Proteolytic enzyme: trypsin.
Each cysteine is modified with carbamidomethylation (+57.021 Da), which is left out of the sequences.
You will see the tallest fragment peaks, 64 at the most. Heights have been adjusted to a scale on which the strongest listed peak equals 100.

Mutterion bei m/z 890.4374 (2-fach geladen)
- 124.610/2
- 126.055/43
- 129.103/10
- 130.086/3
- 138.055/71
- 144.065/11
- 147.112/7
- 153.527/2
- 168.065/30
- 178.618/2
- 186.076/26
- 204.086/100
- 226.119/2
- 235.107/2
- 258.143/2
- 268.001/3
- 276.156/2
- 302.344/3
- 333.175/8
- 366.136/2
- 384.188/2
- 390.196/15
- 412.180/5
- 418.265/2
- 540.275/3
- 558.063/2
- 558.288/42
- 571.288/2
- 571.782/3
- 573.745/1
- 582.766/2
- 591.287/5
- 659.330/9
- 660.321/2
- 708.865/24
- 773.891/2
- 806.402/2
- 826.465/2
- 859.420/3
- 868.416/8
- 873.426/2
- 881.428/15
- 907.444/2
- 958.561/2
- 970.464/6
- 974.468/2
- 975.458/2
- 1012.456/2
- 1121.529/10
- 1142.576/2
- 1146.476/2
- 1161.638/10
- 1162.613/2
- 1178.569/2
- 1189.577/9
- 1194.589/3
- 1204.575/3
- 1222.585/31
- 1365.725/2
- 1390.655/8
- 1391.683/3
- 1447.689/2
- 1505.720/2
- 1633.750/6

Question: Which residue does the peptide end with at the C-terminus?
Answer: K, that is, lysine.

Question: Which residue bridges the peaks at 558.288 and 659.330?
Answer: Here the gap is 101.042, a match for threonine (T) with its residue mass of 101.048.

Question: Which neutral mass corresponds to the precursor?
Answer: 1778.860 Da; that is (m/z − 1.00728) times 2.

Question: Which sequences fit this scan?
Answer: YAEARPNATFTPAGGEK - 0.99

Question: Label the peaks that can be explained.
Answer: 558.288 y6, 1222.585 b11, 708.865 y14++, 881.428 p-H2O++, 390.196 y4, 1121.529 b10, 129.103 y1-H2O, 1189.577 y12, 659.330 y7, 333.175 y3, 1390.655 b13, 147.112 y1, 1633.750 b16, 591.287 b5, 412.180 int(PAGGE), 130.086 y1-NH3, 1194.589 a11, 1204.575 b11-H2O, 540.275 y6-H2O, 1447.689 b14, 384.188 int(PNAT), 276.156 y2, 235.107 b2, 258.143 y2-H2O, 806.402 y8, 873.426 b8, 974.468 b9, 907.444 y9, 660.321 b12++, 226.119 int(PAG)